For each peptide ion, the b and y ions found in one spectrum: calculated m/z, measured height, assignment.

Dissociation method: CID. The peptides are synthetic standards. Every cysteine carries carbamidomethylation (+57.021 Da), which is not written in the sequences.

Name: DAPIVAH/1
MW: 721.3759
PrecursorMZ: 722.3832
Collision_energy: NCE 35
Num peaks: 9
227.114 19 y2
284.124 7 b3
326.182 27 y3
397.208 29 b4
439.266 1 y4
496.277 56 b5
536.319 96 y5
567.314 90 b6
607.356 100 y6

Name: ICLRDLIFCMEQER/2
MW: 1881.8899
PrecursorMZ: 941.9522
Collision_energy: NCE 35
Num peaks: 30
274.122 3 b2
387.206 4 b3
432.220 31 y3
516.289 2 b8 2+
543.307 16 b4
561.263 26 y4
596.304 5 b9 2+
613.289 3 y9 2+
658.334 72 b5
661.825 2 b10 2+
692.303 18 y5
726.346 14 b11 2+
748.853 14 y11 2+
771.418 20 b6
790.375 3 b12 2+
805.395 40 y12 2+
852.334 35 y6
854.896 7 b13 2+
884.502 52 b7
885.410 33 y13 2+
999.402 71 y7
1031.571 42 b8
1112.486 40 y8
1191.601 18 b9
1225.570 100 y9
1322.642 37 b10
1340.597 44 y10
1451.684 56 b11
1579.743 10 b12
1708.786 38 b13

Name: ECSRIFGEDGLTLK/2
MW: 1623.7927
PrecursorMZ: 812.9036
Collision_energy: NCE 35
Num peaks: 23
260.197 6 y2
361.245 12 y3
474.329 4 y4
531.350 71 y5
533.214 8 b4
576.243 4 b10 2+
632.785 2 b11 2+
646.298 24 b5
668.367 6 y12 2+
683.309 12 b12 2+
739.851 6 b13 2+
748.382 49 y13 2+
775.420 14 y7
793.366 16 b6
832.441 14 y8
850.388 6 b7
979.509 37 y9
1092.594 10 y10
1094.457 100 b9
1151.479 12 b10
1264.563 24 b11
1365.610 20 b12
1478.694 24 b13

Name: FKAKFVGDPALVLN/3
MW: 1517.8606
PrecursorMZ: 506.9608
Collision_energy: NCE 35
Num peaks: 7
246.145 22 y2
345.213 3 y3
531.293 1 b10 2+
587.835 10 b11 2+
637.369 87 b12 2+
693.911 100 b13 2+
721.440 1 b6

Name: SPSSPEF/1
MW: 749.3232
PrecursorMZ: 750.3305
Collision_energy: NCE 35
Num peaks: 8
295.129 2 y2
359.156 11 b4
392.182 100 y3
456.209 2 b5
479.214 16 y4
566.246 2 y5
585.251 27 b6
663.298 5 y6

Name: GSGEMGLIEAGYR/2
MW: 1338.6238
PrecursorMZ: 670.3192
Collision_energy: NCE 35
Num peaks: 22
331.125 15 b4
338.182 10 y2
395.204 35 y3
439.740 5 y8 2+
462.165 25 b5
466.241 35 y4
505.260 15 y9 2+
519.187 10 b6
569.782 10 y10 2+
595.283 85 y5
598.292 20 y11 2+
632.271 35 b7
641.808 100 y12 2+
708.367 85 y6
745.355 30 b8
821.452 25 y7
874.398 20 b9
878.473 70 y8
945.435 20 b10
1002.456 10 b11
1009.514 35 y9
1165.519 15 b12

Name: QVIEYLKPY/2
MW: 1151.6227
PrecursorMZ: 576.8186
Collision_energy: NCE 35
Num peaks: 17
182.081 10 y1
228.134 10 b2
279.134 100 y2
341.218 10 b3
406.713 5 y6 2+
407.229 76 y3
463.255 19 y7 2+
470.261 10 b4
486.282 24 b8 2+
520.313 33 y4
633.324 5 b5
683.376 43 y5
746.408 29 b6
812.419 38 y6
874.503 38 b7
925.503 43 y7
971.556 10 b8

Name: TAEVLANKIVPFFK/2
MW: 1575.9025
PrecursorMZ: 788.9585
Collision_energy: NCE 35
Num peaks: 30
294.181 4 y2
302.135 2 b3
401.203 5 b4
441.250 3 y3
496.800 3 y8 2+
514.287 5 b5
520.311 1 b10 2+
532.319 2 y9 2+
538.302 100 y4
568.837 2 b11 2+
585.324 4 b6
588.861 2 y10 2+
637.371 24 y5
638.395 9 y11 2+
642.372 2 b12 2+
699.367 3 b7
702.916 8 y12 2+
715.906 1 b13 2+
738.435 5 y13 2+
750.455 17 y6
827.462 5 b8
940.546 14 b9
992.593 15 y8
1039.615 53 b10
1063.630 20 y9
1136.667 2 b11
1176.714 10 y10
1275.782 2 y11
1283.736 2 b12
1430.804 5 b13